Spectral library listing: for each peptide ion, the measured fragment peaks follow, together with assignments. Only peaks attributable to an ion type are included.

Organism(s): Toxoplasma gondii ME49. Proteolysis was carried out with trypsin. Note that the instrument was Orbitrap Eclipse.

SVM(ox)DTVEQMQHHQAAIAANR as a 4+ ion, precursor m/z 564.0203
159.11	100 = a2
175.12	7 = y1
187.11	24 = b2
263.07	29 = M(ox)D internal
360.20	9 = y3
364.12	11 = M(ox)DT internal
431.24	38 = y4
476.26	8 = y9++
544.33	18 = y5
544.79	13 = y10++
600.31	10 = y11-NH3++
602.31	8 = y16+++
615.36	19 = y6
674.35	15 = y12++
686.40	20 = y7
689.66	10 = y18+++
689.99	14 = y18+++ isotope
729.86	17 = y13-NH3++
738.37	15 = y13++
793.90	10 = y14-H2O++
794.39	15 = y14-NH3++
802.90	33 = y14++
803.40	41 = y14++ isotope
814.46	14 = y8
852.43	20 = y15++
894.44	7 = y16-NH3++
902.96	9 = y16++
903.46	19 = y16++ isotope
951.52	21 = y9
960.46	9 = y17++
How sure: confident

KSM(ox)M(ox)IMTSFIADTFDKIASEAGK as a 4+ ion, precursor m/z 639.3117
120.08	39 = imm(F)
129.10	13 = y1-H2O
204.13	13 = y2
207.11	10 = SF-CO internal
235.11	8 = SF internal
275.17	14 = y3
312.15	10 = b5++
428.19	9 = b7++
462.70	13 = b8-H2O++
491.25	10 = y5
510.20	13 = b4
562.28	20 = y6
583.81	19 = y11++
623.29	50 = b5
641.32	27 = y12++
667.83	8 = y13-H2O++
675.37	20 = y7
676.84	100 = y13++
733.38	73 = y14++
754.33	16 = b6
803.46	13 = y8
806.91	25 = y15++
837.37	9 = b7-H2O
850.43	22 = y16++
900.95	24 = y17++
918.48	15 = y9
924.40	18 = b8-H2O
942.41	15 = b8
1065.55	15 = y10
1071.47	9 = b9-H2O
1089.48	16 = b9
1166.59	8 = y11
1281.63	13 = y12
1352.67	16 = y13
How sure: confident

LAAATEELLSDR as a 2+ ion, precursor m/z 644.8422
143.08	5 = AA internal
157.13	36 = a2
175.12	28 = y1
185.13	59 = b2
214.12	6 = AAA internal
256.17	51 = b3
360.15	7 = y3-NH3
377.18	24 = y3
490.26	27 = y4
543.78	6 = y10-H2O++
603.35	26 = y5
732.39	43 = y6
843.42	6 = y7-H2O
861.44	53 = y7
962.48	100 = y8
1015.51	9 = y9-H2O
1033.52	68 = y9
1086.56	13 = y10-H2O
1104.56	85 = y10
1175.60	26 = y11
How sure: confident

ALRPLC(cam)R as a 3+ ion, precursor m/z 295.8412
86.10	100 = imm(L/I)
112.09	17 = imm(R-NH3)
133.04	7 = imm(C(cam))
157.13	10 = a2
158.09	14 = y1-NH3
175.12	55 = y1
183.15	14 = PL-CO internal
211.14	8 = PL internal
270.19	7 = LR internal
318.12	12 = y2-NH3
335.15	14 = y2
342.69	6 = y5-NH3++
351.20	9 = y5++
407.74	14 = y6++
448.23	10 = y3
528.26	13 = y4-NH3
545.29	44 = y4
How sure: confident

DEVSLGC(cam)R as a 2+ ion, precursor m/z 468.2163
84.04	8 = imm(E-H2O)
86.10	41 = imm(L/I)
102.05	6 = imm(E)
129.11	4 = imm(R)
175.12	15 = y1
183.11	5 = SL-H2O internal
201.12	6 = SL internal
217.08	53 = a2
245.08	55 = b2
375.14	9 = y3-NH3
392.17	28 = y3
413.17	5 = b4-H2O
505.26	19 = y4
575.26	4 = y5-NH3
592.29	100 = y5
691.36	52 = y6
How sure: confident

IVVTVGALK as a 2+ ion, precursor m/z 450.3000
84.08	7 = imm(K-NH3)
86.10	100 = imm(L/I)
129.10	11 = y1-H2O
147.11	9 = y1
173.13	5 = VT-CO internal
183.11	3 = VT-H2O internal
185.17	59 = a2
201.12	6 = VT internal
213.16	26 = b2
228.13	5 = VGA internal
260.20	9 = y2
388.26	15 = y4
487.33	15 = y5
588.37	25 = y6
669.43	5 = y7-H2O
687.44	75 = y7
786.51	16 = y8
How sure: confident